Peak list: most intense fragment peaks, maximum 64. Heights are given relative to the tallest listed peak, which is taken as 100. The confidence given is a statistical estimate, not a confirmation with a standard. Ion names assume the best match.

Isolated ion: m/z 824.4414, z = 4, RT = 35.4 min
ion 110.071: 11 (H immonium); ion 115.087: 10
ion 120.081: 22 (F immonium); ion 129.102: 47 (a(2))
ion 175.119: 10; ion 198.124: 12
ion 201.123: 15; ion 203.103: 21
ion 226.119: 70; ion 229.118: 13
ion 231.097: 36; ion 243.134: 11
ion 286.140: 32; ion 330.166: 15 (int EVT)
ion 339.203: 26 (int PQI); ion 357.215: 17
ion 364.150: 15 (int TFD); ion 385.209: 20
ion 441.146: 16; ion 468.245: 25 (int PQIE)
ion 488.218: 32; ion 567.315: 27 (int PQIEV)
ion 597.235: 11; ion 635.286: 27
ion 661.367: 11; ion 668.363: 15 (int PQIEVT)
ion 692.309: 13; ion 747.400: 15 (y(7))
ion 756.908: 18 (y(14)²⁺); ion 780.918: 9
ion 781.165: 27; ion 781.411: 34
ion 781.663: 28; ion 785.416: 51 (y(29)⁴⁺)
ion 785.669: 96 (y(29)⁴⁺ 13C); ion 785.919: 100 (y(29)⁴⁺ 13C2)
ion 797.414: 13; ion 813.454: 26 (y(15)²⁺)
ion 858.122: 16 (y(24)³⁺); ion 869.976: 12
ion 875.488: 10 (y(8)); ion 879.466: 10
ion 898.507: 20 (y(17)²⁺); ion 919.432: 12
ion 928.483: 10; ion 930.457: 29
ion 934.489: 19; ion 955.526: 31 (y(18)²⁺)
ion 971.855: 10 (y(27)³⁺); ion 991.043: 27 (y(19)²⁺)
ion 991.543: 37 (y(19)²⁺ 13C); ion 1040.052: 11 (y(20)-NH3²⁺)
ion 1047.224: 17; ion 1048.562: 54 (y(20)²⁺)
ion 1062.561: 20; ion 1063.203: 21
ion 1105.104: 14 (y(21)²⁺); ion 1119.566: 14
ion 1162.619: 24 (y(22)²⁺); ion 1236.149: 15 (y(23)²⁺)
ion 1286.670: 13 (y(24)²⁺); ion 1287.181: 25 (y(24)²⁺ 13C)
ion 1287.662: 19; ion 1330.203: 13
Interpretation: GVPQIEVTFDIDANGILHVSAKDKGTGKEQK
Estimated confidence: 90%
PTMs: none
Chemical formula: C144H236N40O48
Calculated mass: 3293.7256 Da
Mass error: +3.3 ppm
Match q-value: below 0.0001
Protein match: Chaperone protein DnaK (dnaK, B2UKV6)
Protein positions: 465-495
Measured neutral mass: 3293.736 Da

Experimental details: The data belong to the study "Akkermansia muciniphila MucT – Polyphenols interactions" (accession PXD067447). Organism: Akkermansia muciniphila ATCC BAA-835. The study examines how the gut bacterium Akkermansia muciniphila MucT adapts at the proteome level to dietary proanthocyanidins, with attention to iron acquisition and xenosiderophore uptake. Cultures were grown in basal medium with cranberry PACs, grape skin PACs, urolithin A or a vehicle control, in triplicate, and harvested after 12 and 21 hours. Enzyme: trypsin. For these measurements the instrument was Orbitrap Exploris 480 and fragmentation was done by HCD.